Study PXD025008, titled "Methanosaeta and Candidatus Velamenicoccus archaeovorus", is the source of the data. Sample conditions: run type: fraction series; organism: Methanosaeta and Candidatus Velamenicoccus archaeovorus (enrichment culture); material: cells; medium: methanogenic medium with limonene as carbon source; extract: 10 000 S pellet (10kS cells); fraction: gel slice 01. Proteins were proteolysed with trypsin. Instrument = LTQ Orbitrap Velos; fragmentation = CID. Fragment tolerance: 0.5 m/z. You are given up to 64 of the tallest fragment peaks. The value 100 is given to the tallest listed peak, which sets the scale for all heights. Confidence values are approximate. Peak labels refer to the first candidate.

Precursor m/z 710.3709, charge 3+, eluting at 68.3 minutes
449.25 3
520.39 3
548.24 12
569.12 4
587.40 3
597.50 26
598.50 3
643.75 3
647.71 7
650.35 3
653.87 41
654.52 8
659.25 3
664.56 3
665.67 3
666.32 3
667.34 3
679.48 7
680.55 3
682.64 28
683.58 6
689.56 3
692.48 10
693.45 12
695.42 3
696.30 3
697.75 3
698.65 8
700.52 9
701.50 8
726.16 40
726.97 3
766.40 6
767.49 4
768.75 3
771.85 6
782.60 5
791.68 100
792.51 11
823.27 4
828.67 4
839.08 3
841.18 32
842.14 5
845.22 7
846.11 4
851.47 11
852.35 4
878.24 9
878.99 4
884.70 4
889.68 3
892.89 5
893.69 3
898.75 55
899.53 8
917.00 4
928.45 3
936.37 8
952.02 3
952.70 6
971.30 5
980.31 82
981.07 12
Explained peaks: 587.40 -> y5, 700.52 -> y6, 597.50 -> y11^2, 682.64 -> y13^2, 726.16 -> y14^2, 791.68 -> y15^2, 841.18 -> y16^2, 898.75 -> y17^2, 980.31 -> y18^2, 449.25 -> b4, 548.24 -> b5, 679.48 -> b6, 766.40 -> b7, 653.87 -> y12^2 or y18^3, 680.55 -> b6 M+1
ID: GLYDVMSGIGAHEVIIETPK - 0.99
Mods: none | Chemical formula: C95H153N23O30S | Precursor mass error: +1.6 ppm | Neutral mass: 2128.091 Da | Order not shown by the fragments: G1-L2, G8-I9, G10-V14, I16-K20